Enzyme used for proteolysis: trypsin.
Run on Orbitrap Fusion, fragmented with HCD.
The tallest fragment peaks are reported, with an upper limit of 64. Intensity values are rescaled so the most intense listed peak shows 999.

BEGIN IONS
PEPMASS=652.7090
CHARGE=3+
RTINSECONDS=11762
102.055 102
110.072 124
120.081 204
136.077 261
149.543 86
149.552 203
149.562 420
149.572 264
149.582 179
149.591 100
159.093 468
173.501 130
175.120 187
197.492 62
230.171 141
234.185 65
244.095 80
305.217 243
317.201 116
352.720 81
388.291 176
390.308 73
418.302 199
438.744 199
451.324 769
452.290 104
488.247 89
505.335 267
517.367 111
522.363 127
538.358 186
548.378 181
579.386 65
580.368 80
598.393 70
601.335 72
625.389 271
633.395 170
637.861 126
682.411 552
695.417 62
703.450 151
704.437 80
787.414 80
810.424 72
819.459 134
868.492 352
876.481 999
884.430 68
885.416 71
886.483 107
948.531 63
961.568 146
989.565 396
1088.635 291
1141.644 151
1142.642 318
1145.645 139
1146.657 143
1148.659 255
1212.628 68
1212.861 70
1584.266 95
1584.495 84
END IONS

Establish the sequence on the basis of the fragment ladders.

The neutral mass of the precursor (m/z 652.7090, 3+) is 1955.105 Da.

y series from the C-terminal end, starting value H2O + H+ (19.018):
y1 451.324: +432.306 = K(+304.21)
y2 538.358: +87.034 = S
y3 625.389: +87.031 = S
y4 682.411: +57.022 = G
y5 868.492: +186.081 = W
Going from the last y ion to the whole peptide (MH+): 1087.62 = residues left unassigned

b series (read from the N-terminus; start 1.007, a proton):
b2 505.335: +504.328 = possibly L/I + S, or T + V, after taking off the terminal +304.21
b3 633.395: +128.060 = Q
b4 704.437: +71.042 = A
b5 819.459: +115.022 = D
b6 876.481: +57.022 = G
b7 989.565: +113.084 = L/I
b8 1088.635: +99.070 = V

Combined: (504.328 Da)QADGLVWGSSK(tmtpro). These steps give only the mass of each gap. Read L as L or I.

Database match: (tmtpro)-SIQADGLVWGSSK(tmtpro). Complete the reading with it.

The gap of 504.328 is (tmtpro)-SI, calculated 504.323.
Total: 1955.097 Da calculated, 1955.105 Da from the precursor.

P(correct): 98%
Marked peaks: y1 +K(tmtpro) = 451.324 | y2 +S = 538.358 | y3 +S = 625.389 | y4 +G = 682.411 | y5 +W = 868.492 | b2 +(tmtpro)-SI = 505.335 | b3 +Q = 633.395 | b4 +A = 704.437 | b5 +D = 819.459 | b6 +G = 876.481 | b7 +L = 989.565 | b8 +V = 1088.635 | a7 = 961.568 | internal ADG = 244.095 | immonium W = 159.093 | cleaved tag = 305.217